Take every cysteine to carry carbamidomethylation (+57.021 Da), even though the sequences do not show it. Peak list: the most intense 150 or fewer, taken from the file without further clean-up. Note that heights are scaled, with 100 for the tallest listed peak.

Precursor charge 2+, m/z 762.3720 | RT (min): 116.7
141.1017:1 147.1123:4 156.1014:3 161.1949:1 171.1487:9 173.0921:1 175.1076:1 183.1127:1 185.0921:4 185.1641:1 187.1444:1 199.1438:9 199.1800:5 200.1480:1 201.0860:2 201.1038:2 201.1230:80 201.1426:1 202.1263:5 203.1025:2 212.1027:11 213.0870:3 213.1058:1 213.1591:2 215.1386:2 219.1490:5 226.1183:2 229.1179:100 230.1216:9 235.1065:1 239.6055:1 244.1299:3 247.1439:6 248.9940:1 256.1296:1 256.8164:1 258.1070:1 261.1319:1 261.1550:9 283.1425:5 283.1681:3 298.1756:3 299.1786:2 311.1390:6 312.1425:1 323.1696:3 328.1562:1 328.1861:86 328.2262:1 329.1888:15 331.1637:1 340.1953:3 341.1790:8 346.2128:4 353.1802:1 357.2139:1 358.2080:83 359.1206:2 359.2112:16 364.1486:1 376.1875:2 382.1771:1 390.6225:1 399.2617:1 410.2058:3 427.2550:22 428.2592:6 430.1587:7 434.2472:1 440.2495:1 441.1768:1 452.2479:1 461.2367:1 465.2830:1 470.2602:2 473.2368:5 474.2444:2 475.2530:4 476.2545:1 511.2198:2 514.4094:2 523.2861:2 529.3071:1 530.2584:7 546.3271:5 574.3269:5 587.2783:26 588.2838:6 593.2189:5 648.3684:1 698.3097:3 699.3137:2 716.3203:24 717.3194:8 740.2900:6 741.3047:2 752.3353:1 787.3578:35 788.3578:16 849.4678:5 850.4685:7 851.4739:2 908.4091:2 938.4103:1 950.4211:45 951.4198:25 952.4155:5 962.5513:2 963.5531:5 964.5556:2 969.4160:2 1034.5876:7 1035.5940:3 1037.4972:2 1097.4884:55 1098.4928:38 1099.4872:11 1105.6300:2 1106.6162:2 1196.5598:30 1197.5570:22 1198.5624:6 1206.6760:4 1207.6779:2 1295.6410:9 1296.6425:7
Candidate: DIVVFYAEGGDPNK, probability 0.99
Modifications: none | Chemical formula: C69H102N16O23 | Theoretical neutral mass: 1522.7304 Da | Mass error: -0.6 ppm | Matched intensity: 86% | Cleavages seen: 12 of 13 | Observed mass: 1522.729 Da | Residues whose order the peaks leave open: D1-I2
Fragment annotation:
  147.11 y1+
  261.16 y2+
  358.21 y3+
  473.24 y4+
  530.26 y5+
  587.28 y6+
  716.32 y7+
  787.36 y8+
  950.42 y9+
  1097.49 y10+
  1196.56 y11+
  229.12 b2+
  328.19 b3+
  427.26 b4+
  574.33 b5+
  244.13 y2-NH3+
  340.20 y3-H2O+
  341.18 y3-NH3+
  698.31 y7-H2O+
  201.12 a2+
  399.26 a4+
  546.33 a5+
  171.15 VV-CO internal
  173.09 AE-CO internal
  185.09 DP-CO internal
  185.16 IV-CO internal
  199.14 VV internal
  201.09 AE internal
  212.10 PN internal
  213.09 DP internal
  213.16 IV internal
  219.15 VF-CO internal
  235.11 YA internal
  247.14 VF internal
  258.11 AEG internal
  283.14 FY-CO internal
  311.14 FY internal
  346.21 VVF internal
  359.12 EGGD internal
  364.15 YAE internal
  382.18 FYA internal
  410.21 VFY internal
  511.22 FYAE internal
  200.15 VV internal isotope
  202.13 a2+ isotope
  213.11 PN internal isotope
  230.12 b2+ isotope
  312.14 FY internal isotope
  329.19 b3+ isotope
  359.21 y3+ isotope
  428.26 b4+ isotope
  474.24 y4+ isotope
  588.28 y6+ isotope
  699.31 y7-H2O+ isotope
  717.32 y7+ isotope
  788.36 y8+ isotope
  951.42 y9+ isotope
  952.42 y9+ 2nd isotope
  1098.49 y10+ isotope
  1099.49 y10+ 2nd isotope
  1197.56 y11+ isotope
  1198.56 y11+ 2nd isotope

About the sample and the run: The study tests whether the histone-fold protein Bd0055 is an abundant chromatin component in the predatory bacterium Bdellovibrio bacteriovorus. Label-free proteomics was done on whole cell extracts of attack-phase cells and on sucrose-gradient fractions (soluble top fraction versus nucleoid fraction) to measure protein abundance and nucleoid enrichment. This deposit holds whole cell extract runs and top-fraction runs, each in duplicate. Experimental condition: organism: Bdellovibrio bacteriovorus; material: cells; extract: whole cell extract; method: Q Exactive, HCD, 120 min gradient. Protein digestion was performed with trypsin. Fragmentation was carried out by HCD.